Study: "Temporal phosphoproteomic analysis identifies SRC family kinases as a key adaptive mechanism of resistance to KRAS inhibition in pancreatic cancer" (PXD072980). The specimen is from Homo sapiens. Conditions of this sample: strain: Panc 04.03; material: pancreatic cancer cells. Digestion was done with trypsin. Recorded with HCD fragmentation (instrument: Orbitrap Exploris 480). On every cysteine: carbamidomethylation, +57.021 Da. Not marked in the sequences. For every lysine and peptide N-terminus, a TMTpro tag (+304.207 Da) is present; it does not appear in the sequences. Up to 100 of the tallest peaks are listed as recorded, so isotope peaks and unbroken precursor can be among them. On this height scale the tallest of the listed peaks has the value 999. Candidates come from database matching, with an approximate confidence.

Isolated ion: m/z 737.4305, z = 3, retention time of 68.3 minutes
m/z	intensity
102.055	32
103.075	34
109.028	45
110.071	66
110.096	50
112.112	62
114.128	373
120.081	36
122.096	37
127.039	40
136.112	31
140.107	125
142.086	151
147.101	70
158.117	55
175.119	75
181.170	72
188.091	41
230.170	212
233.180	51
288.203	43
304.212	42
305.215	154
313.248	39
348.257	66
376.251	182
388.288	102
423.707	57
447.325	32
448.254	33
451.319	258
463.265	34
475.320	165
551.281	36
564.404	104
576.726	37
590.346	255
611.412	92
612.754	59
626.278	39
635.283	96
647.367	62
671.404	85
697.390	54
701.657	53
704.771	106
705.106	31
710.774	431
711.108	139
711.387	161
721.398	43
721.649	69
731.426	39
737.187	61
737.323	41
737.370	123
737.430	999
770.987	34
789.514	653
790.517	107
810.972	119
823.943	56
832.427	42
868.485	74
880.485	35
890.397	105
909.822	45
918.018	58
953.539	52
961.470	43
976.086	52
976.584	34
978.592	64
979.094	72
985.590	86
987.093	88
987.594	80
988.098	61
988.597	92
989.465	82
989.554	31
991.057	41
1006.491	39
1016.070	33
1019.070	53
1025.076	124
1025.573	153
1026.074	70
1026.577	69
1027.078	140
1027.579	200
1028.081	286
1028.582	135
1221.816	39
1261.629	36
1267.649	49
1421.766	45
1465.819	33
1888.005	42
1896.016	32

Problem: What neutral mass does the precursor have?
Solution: In daltons, 2209.270, from (m/z − 1.00728) × 3.

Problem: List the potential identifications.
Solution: AVDGY[Phospho]VKPQIK
Probability correct: 0.99

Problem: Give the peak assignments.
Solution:
whole tag	305.215
a1	348.257
b1	376.251
a2	447.325
y1	451.319
b2	475.320
y2	564.404
b3	590.346
y5²⁺	611.412
b4	647.367
parent-H3PO4³⁺	704.771
parent-H3PO4³⁺ M+1	705.106
b7²⁺	711.387
parent-H2O³⁺	731.426
parent³⁺	737.430
y4	789.514
y4 M+1	790.517
y8²⁺	810.972
b9²⁺	823.943
GY[Phospho]VK internal	832.427
y9²⁺	868.485
b10²⁺	880.485
b5	890.397
y10²⁺	918.018
a6	961.470
b6	989.465
y5	1221.816
b7	1421.766

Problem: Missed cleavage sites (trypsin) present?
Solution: The peptide contains none.